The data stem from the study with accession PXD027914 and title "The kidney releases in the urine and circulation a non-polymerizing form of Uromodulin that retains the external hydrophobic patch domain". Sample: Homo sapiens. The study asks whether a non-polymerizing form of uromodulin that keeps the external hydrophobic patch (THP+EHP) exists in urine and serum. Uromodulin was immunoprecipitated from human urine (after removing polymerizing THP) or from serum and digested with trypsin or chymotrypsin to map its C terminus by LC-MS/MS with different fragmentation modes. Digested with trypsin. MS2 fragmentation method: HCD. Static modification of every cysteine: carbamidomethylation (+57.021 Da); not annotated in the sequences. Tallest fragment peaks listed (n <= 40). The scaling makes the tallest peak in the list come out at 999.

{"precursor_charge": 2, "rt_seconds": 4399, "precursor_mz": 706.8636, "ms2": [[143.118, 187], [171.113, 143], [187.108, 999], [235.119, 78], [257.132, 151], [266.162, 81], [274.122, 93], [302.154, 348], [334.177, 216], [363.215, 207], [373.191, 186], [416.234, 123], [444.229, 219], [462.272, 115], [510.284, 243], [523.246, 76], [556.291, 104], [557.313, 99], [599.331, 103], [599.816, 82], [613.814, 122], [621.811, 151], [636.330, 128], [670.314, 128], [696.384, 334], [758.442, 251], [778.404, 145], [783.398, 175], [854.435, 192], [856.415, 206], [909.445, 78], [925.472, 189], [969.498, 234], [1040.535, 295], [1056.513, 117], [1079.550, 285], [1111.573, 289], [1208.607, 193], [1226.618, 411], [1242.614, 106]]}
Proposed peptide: GLMAALCPHKFPA [99%]
PTMs: only the fixed ones | Error: +1.6 ppm | Bond coverage: 10 of 12 | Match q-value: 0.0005 | Protein match: Monocyte differentiation antigen CD14 (CD14, P08571) | Protein positions: 211-223 | Peptide ends: one end was not made by the enzyme
Annotated peaks:
y2+	187.108
y3+	334.177
y4+	462.272
y5+	599.331
y6+	696.384
y7+	856.415
y8+	969.498
y9+	1040.535
y10+	1111.573
y10++	556.291
y11+	1242.614
y11++	621.811
b2+	171.113
b3+	302.154
b4+	373.191
b5+	444.229
b6+	557.313
b10+	1079.550
b11+	1226.618
b11++	613.814
b11-H2O+	1208.607
a2+	143.118
a5+	416.234
int. PH	235.119
int. HK	266.162
int. LC	274.122
int. PHK	363.215
int. PHKF	510.284
int. CPHK	523.246